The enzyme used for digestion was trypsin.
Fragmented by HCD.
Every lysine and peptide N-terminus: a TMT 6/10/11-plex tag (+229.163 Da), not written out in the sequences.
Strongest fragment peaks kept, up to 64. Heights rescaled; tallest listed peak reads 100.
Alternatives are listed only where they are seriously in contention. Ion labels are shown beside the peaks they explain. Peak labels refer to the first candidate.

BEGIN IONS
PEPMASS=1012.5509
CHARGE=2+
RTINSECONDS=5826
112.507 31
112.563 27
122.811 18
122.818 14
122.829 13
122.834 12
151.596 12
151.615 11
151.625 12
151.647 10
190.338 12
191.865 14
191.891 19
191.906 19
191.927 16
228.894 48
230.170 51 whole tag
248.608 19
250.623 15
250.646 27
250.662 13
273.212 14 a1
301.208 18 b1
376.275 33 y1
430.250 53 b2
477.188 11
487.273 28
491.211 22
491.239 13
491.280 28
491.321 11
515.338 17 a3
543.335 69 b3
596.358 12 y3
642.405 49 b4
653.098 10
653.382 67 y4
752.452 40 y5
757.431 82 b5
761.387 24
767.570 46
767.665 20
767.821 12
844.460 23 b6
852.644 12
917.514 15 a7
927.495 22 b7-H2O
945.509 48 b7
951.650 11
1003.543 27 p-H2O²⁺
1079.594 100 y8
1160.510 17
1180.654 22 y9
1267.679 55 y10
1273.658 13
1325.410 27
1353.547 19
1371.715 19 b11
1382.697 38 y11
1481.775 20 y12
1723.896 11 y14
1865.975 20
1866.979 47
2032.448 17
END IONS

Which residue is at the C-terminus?
Residue: lysine (K).

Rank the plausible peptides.
AEIVDSTPTEVGGYK (very strong, 99%)

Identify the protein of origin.
Peptide chain release factor 1 (prfA, A0A180AVV9), residues 148 to 162.

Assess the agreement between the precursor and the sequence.
The m/z calculates to 1012.5512, so the error is -0.3 ppm.